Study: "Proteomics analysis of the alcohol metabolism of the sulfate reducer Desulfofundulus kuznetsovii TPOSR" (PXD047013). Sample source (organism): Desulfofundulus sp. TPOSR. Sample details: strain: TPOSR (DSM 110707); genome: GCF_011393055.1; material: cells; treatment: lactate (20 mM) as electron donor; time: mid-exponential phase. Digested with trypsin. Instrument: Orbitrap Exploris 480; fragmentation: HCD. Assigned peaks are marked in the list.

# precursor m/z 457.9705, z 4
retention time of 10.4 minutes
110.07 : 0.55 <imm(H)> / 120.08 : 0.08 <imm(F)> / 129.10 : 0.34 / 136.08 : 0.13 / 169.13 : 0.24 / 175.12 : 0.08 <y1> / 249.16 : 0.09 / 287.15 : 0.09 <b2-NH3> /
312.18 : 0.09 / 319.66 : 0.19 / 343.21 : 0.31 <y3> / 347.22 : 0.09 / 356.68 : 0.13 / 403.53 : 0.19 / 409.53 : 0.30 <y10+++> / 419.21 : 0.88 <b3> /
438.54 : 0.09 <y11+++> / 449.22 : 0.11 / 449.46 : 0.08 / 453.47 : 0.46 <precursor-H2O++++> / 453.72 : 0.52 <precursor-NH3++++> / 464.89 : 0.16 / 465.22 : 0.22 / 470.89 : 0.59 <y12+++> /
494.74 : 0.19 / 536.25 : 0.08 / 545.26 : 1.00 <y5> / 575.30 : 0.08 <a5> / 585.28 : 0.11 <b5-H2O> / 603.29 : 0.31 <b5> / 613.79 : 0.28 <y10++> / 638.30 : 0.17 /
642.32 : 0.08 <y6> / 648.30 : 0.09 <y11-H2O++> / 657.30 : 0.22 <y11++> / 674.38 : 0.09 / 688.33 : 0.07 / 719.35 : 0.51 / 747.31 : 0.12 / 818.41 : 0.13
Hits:
- FRDPSH[Oxidation]TC[Propionamide]RPSDAPR [30%]
- FRDPSHTC[Propionamide]RPSDAP[Oxidation]R [10%]
- FRDPSHTC[Propionamide]RP[Oxidation]SDAPR [10%]
- other [50%]